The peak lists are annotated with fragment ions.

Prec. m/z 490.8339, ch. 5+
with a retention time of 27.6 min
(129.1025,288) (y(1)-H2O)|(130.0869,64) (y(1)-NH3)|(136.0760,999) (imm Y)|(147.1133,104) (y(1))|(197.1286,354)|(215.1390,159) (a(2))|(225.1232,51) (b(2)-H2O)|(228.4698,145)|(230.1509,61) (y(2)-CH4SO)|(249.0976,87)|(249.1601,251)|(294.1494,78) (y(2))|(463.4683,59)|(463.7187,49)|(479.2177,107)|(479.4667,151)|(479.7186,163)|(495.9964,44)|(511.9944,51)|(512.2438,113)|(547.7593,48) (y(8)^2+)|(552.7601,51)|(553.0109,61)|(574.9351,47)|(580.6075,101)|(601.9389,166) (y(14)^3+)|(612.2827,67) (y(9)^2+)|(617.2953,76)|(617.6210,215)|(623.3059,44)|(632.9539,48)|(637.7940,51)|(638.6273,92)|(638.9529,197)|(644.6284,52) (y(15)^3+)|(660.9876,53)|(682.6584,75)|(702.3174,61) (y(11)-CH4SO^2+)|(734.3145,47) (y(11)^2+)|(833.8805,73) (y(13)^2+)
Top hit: ELYIQHAKEDETRYHNEM[Oxidation]K
Conf.: 0.90
Other possibilities: nothing close
Modifications: oxidation on M18; Molecular formula: C105H160N30O36S; Error: -0.0 ppm; Explained intensity: 46%; Protein match: Transcription factor A, mitochondrial (TFAM, Q00059); Taxon: Homo sapiens; Measured neutral mass: 2449.133 Da; Residues whose order the peaks leave open: E1-I4, A7-K8, E9-D10, T12-E17

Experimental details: The biological material was derived from Homo sapiens. Digestion was done with trypsin. Note that the data were acquired on Orbitrap Exploris 480 with HCD fragmentation.